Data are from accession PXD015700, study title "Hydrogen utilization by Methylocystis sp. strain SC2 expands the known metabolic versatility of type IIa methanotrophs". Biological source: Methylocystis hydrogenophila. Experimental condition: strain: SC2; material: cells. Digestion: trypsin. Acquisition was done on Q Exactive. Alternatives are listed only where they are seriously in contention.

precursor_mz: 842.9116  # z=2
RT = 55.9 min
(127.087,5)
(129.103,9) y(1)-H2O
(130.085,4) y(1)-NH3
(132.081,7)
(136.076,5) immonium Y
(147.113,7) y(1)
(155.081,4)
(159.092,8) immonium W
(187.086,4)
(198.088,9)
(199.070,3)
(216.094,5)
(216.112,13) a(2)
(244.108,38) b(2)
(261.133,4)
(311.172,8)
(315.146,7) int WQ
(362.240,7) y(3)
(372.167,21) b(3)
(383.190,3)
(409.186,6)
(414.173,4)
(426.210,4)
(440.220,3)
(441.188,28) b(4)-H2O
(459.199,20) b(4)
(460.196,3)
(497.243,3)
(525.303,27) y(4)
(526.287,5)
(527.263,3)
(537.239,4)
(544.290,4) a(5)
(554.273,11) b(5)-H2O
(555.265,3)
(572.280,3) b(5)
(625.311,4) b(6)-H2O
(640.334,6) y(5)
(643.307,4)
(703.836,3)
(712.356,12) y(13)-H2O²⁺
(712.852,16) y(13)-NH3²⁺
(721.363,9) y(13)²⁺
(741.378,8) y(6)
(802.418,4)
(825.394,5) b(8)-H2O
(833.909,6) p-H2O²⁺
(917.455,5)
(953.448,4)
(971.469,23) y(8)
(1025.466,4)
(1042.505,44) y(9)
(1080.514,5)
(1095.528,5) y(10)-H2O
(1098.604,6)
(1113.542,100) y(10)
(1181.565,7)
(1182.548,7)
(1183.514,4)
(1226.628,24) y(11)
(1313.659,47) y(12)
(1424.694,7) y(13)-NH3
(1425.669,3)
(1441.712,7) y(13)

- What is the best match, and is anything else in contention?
  GWQSIAAETTDYSKK, probability 99%

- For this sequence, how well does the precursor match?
  The expected m/z is 842.9125, making the error -1.0 ppm.

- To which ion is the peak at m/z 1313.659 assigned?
  The ion y(12) accounts for m/z 1313.659: the last 12 residues (SIAAETTDYSKK), charge 1+.